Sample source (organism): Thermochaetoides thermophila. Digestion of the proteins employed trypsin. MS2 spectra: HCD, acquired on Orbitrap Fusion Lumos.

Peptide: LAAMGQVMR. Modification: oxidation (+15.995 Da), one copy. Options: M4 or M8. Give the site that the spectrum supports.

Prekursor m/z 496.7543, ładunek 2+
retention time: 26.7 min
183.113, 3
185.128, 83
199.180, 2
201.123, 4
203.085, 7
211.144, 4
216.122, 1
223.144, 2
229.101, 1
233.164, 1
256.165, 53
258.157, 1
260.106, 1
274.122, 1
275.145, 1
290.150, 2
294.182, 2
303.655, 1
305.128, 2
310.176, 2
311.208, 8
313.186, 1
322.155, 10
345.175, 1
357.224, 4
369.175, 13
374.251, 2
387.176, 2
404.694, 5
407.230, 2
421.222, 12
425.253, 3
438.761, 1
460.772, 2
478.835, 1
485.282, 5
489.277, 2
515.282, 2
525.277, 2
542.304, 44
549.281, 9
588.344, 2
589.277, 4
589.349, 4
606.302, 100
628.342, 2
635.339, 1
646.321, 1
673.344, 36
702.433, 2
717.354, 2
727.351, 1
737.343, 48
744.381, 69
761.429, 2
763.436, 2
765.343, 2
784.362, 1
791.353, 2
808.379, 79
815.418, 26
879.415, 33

M8 is the site: LAAMGQVM(+15.99)R. Modification at M8 explains y(2) at 322.155, y(3) at 421.222 and y(5) at 606.302; modification at M4 does not.

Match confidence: near certain, 99%
Assignments: {"606.302": "y(5)", "185.128": "b(2)", "808.379": "y(7)", "744.381": "y(7)-64", "256.165": "b(3)", "737.343": "y(6)", "542.304": "y(5)-64", "673.344": "y(6)-64", "879.415": "y(8)", "815.418": "y(8)-64", "369.175": "y(6)^2", "421.222": "y(3)", "322.155": "y(2)", "549.281": "y(4)", "203.085": "internal AM", "404.694": "y(7)^2", "485.282": "y(4)-64", "357.224": "y(3)-64", "589.277": "y(5)-17", "791.353": "y(7)-17", "305.128": "y(2)-17", "260.106": "internal AMG", "258.157": "y(2)-64", "274.122": "internal AAM", "303.655": "y(5)^2", "275.145": "y(4)^2"}
Likely also present: AAFIVDKAR (2+), giving b(3) 290.150, y(3) 374.251, y(4) 489.277, y(5) 588.344